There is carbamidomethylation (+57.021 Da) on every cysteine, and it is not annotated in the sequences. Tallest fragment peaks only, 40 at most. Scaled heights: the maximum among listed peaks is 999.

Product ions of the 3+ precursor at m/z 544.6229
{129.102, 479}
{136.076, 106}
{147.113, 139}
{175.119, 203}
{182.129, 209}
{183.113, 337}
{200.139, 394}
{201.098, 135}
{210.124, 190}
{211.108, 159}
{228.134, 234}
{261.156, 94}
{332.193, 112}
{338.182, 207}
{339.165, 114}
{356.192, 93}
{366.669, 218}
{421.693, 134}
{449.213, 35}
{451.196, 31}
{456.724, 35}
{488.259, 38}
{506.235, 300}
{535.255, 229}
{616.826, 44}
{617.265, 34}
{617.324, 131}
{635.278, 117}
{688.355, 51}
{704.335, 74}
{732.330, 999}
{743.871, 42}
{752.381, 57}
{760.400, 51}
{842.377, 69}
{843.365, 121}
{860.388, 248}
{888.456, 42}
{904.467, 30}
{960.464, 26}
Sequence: KQTLCLQAQREEK [very likely, 90%]
Mods: only the fixed ones
Chemical formula: C67H118N22O23S
Calculated mass: 1630.8461 Da
Intensity explained: 14%
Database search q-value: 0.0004
Taxon: Homo sapiens
Measured neutral mass: 1630.847 Da
Residues whose order the peaks leave open: T3-L6, A8-E12
Fragment annotation: [(147.113, "y1+"), (760.400, "y6+"), (888.456, "y7+"), (688.355, "y11++"), (752.381, "y12++"), (129.102, "y1-H2O+"), (743.871, "y12-NH3++")]

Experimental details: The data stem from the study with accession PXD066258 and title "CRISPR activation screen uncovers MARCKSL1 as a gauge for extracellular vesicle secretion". organism=Homo sapiens. Digestion protease: trypsin. Frag. method: HCD.